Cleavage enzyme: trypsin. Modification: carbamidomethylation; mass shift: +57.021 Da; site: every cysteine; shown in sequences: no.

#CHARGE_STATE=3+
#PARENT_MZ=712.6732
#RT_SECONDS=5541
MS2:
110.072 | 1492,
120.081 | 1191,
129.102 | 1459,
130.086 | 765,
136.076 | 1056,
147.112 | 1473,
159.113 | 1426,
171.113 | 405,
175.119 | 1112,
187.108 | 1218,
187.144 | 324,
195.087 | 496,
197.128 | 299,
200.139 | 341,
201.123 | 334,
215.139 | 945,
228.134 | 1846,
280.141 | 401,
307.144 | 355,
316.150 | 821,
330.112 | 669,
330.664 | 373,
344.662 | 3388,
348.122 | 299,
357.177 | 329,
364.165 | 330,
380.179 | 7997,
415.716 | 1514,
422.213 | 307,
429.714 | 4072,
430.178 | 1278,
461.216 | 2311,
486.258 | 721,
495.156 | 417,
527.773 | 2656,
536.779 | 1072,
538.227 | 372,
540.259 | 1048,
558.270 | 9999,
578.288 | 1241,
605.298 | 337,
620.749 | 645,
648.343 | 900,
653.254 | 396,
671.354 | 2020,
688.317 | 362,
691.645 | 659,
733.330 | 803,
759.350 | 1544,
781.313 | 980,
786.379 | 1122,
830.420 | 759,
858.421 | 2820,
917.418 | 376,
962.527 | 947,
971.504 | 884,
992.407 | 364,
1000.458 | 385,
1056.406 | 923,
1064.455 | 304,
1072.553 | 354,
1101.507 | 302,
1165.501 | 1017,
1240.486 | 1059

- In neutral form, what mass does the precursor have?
  2134.998 Da, calculated as (m/z − 1.00728) × 3.

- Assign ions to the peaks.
  imm H at 110.072; y1-H2O at 129.102; y1-NH3 at 130.086; y1 at 147.112; int. GL at 171.113; int. IT-CO at 187.144; b2 at 195.087; int. IT-H2O at 197.128; int. LN-CO at 200.139; int. IT at 215.139; int. LN at 228.134; b5++ at 280.141; y2 at 307.144; b6++ at 344.662; y3 at 364.165; b7++ at 380.179; b4 at 422.213; b8++ at 429.714; y4 at 461.216; b9++ at 486.258; int. TM[+15.9949]MD at 495.156; b10-H2O++ at 527.773; b10++ at 536.779; y5 at 558.270; y6 at 671.354; b6 at 688.317; b13++ at 733.330; b7 at 759.350; y7 at 786.379; a8 at 830.420; b8 at 858.421; y8 at 917.418; b9 at 971.504; y9-CH4SO at 1000.458; y9 at 1064.455; b10 at 1072.553; y10-CH4SO at 1101.507; y10 at 1165.501

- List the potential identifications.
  {"HGLNHEAVITM[+15.9949]MDLPPGCK": "90%", "HGLNHEAVITMM[+15.9949]DLPPGCK": "5%"}
The peaks do not settle the modification site.
Looks chimeric with: SVEIQDINPSGSMQDSM[+15.9949]ER, charge 3, m/z 713.65; its peaks: y1 at 175.119; b2 at 187.108; b3 at 316.150; y4 at 538.227; y5 at 653.254; y6 at 781.313; y9 at 1056.406; y11 at 1240.486